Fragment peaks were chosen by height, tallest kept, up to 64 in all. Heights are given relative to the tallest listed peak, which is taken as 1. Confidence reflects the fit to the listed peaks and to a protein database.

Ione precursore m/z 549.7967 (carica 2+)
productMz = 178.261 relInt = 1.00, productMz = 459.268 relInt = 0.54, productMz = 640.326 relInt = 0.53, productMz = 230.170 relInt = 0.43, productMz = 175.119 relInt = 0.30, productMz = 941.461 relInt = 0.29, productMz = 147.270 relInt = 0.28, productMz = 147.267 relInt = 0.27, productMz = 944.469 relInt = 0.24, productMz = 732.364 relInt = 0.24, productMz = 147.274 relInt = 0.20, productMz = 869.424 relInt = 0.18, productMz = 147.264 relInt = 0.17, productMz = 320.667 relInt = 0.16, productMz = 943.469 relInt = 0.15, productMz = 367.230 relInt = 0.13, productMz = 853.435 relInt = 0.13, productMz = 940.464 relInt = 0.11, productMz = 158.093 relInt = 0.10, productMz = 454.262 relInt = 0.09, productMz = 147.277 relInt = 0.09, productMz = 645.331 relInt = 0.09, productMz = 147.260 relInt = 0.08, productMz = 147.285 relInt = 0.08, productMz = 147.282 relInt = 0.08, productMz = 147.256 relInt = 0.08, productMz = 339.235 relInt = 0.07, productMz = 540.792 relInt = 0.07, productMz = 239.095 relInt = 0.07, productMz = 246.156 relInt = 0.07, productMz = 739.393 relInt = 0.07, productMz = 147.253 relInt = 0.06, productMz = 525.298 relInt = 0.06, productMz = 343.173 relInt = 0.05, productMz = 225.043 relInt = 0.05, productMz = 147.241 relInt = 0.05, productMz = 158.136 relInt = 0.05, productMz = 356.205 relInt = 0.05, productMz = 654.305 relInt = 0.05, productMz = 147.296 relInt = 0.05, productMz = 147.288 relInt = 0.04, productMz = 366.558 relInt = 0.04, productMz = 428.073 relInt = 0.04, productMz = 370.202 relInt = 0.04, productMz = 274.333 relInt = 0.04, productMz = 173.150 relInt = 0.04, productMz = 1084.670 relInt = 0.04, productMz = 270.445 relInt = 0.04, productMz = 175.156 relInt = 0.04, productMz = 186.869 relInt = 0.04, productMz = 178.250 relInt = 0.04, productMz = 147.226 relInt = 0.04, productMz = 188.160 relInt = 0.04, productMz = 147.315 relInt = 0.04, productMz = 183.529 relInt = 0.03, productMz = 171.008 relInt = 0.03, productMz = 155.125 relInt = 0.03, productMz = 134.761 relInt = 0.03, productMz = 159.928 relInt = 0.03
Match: [+229.1629]-HSADVNAR, 99%
PTMs: a TMT 6/10/11-plex tag on the N-terminus
Precursor mass error: +0.7 ppm
Bond coverage: 7 of 7
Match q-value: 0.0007
Measured neutral mass: 1097.579 Da
Fragment matches:
| m/z | ion |
|---|---|
| 175.119 | y1 |
| 246.156 | y2 |
| 459.268 | y4 |
| 645.331 | y6 |
| 732.364 | y7 |
| 367.230 | b1 |
| 454.262 | b2 |
| 525.298 | b3 |
| 640.326 | b4 |
| 320.667 | b4 2+ |
| 739.393 | b5 |
| 370.202 | b5 2+ |
| 853.435 | b6 |
| 158.093 | y1-NH3 |
| 343.173 | y3-NH3 |
| 339.235 | a1 |
| 540.792 | parent-H2O 2+ |
| 230.170 | tag ion |

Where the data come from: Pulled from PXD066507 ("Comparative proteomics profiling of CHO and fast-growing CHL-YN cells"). The sample comes from Cricetulus griseus. The sample: tmt channels: CHO-K1-IgG cells, CHL-YN-IgG cells, lung tissue (triplicates); fraction: 23. Proteins were cut into peptides with trypsin. The spectra come from Orbitrap Fusion Lumos, and fragmentation was by HCD.